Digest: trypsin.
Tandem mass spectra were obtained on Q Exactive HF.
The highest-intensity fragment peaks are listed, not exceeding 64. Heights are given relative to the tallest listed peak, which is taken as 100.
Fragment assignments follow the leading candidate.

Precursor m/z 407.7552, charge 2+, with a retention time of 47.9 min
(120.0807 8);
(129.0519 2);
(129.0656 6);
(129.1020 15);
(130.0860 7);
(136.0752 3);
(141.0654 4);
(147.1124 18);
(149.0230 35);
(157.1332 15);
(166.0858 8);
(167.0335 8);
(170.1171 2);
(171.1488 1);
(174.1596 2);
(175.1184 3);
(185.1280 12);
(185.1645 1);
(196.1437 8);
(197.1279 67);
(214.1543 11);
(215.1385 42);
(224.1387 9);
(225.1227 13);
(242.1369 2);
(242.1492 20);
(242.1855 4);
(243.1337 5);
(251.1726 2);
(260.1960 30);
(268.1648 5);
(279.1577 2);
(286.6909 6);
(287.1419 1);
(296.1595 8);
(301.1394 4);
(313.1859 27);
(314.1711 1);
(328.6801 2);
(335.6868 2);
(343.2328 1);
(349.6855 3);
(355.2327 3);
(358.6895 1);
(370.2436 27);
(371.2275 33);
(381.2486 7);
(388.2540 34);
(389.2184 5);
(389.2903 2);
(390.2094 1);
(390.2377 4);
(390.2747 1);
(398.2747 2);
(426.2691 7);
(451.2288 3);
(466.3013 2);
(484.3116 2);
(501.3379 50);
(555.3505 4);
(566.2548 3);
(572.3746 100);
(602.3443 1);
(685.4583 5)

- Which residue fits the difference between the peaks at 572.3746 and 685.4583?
  The distance between the peaks is 113.0837, which fits the residue mass of leucine or isoleucine (L/I), 113.0841.

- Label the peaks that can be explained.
  y5 572.37
y4 501.34
a2 215.14
y3 388.25
y3-17 371.23
y2 260.20
int. ALQ 313.19
y3-18 370.24
int. LQ 242.15
y1 147.11
int. LA-28 157.13
y1-18 129.10
b2-18 225.12
int. LA 185.13
int. LQ-28 214.15
b3-18 296.16
y1-17 130.09
int. LALQ 426.27
y5^2+ 286.69
b2 243.13
y6 685.46
y2-18 242.19
y5-17 555.35
int. LQI 355.23
y4^2+ 251.17
y4-17 484.31
y6^2+ 343.23
b3 314.17

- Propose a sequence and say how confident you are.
  ELALQIK
Probability: 99%

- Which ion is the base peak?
  m/z 572.3746 is due to y5, that is, the last 5 residues (ALQIK), charge 1+.

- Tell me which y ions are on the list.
  y1, y2, y3, y4, y5 and y6.

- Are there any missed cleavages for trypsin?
  Count: 0.